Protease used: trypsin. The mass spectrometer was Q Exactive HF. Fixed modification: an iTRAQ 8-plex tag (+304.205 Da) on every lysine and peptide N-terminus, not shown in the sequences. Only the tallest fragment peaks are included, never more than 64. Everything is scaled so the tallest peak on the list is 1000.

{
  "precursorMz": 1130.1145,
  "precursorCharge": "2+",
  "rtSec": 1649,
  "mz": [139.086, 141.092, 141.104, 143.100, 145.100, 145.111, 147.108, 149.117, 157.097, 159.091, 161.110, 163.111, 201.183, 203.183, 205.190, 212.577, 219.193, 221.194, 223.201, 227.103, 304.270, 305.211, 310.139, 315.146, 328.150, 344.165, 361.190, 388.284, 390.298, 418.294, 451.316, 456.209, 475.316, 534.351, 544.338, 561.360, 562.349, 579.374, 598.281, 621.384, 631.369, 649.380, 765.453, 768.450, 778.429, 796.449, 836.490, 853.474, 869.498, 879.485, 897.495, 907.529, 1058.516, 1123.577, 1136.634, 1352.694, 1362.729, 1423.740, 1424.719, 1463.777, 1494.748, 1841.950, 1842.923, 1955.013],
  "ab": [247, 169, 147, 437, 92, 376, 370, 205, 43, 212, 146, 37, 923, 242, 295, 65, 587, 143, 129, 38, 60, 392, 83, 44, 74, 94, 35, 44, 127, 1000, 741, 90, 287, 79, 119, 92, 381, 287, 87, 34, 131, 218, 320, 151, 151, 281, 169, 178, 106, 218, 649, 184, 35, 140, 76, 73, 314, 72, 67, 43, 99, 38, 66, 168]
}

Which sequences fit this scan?
#1 LGSSFTPETQAAWQK (very high)

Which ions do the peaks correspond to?
159.091: W immonium | 227.103: internal-PE | 305.211: intact tag | 310.139: internal-TPE-H2O | 315.146: internal-WQ | 328.150: internal-TPE | 390.298: a1 | 418.294: b1 | 451.316: y1 | 456.209: internal-PETQ | 475.316: b2 | 534.351: a3 | 544.338: b3-H2O | 561.360: y2-H2O | 562.349: b3 | 579.374: y2 | 598.281: internal-PETQAA | 621.384: a4 | 631.369: b4-H2O | 649.380: b4 | 765.453: y3 | 768.450: a5 | 778.429: b5-H2O | 796.449: b5 | 836.490: y4 | 869.498: a6 | 879.485: b6-H2O | 897.495: b6 | 907.529: y5 | 1136.634: y7 | 1352.694: b10 | 1362.729: y9 | 1423.740: b11 | 1463.777: y10